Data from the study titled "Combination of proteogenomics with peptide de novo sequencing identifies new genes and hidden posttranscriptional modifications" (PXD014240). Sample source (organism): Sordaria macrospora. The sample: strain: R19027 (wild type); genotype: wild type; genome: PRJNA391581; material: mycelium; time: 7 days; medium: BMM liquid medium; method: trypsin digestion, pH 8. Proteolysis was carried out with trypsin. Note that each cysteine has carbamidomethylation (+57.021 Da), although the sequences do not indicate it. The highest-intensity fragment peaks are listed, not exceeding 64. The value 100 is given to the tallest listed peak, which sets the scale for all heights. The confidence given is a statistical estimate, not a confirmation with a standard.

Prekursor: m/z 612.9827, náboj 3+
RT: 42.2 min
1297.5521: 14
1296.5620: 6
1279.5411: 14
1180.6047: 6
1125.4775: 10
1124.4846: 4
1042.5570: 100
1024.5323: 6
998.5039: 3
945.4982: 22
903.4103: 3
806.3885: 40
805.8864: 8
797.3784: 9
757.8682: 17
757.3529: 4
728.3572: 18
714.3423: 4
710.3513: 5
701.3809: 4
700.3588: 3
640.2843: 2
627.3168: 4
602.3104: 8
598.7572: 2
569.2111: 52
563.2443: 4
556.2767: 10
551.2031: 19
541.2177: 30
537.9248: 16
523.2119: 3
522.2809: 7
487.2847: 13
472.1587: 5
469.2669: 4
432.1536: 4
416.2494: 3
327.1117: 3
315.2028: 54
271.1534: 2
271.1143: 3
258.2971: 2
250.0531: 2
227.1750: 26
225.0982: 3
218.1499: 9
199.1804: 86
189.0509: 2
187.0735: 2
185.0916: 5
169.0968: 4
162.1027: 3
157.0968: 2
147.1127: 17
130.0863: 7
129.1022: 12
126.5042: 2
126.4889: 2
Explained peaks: [(147.1127, "y1 +K"), (218.1499, "y2 +A"), (315.2028, "y3 +P"), (416.2494, "y4 +T"), (487.2847, "y5 +A"), (602.3104, "y6 +D"), (701.3809, "y7 +V"), (945.4982, "y9 +PF"), (1042.5570, "y10 +P"), (757.3529, "y14++"), (805.8864, "y15++ +P"), (227.1750, "b2 +IL"), (129.1022, "y1-H2O"), (130.0863, "y1-NH3"), (1024.5323, "y10-H2O"), (797.3784, "y15-NH3++"), (199.1804, "a2"), (157.0968, "internal PS-CO"), (169.0968, "internal PA"), (185.0916, "internal PS"), (225.0982, "internal SH"), (432.1536, "internal PSCS"), (472.1587, "internal SCSH"), (556.2767, "internal PPFVD"), (569.2111, "internal PSCSH"), (627.3168, "internal PPFVDA")]
Possible identities:
1. ILPSCSHPPFVDATPAK (0.99)
Elemental formula: C83H129N21O24S; Monoisotopic mass: 1835.9240 Da; Error: +1.2 ppm; Source protein: homogentisate 1,2-dioxygenase (SMACR_00712, A0A8S8ZWT7); Protein positions: 70-86; Taxon: Sordaria macrospora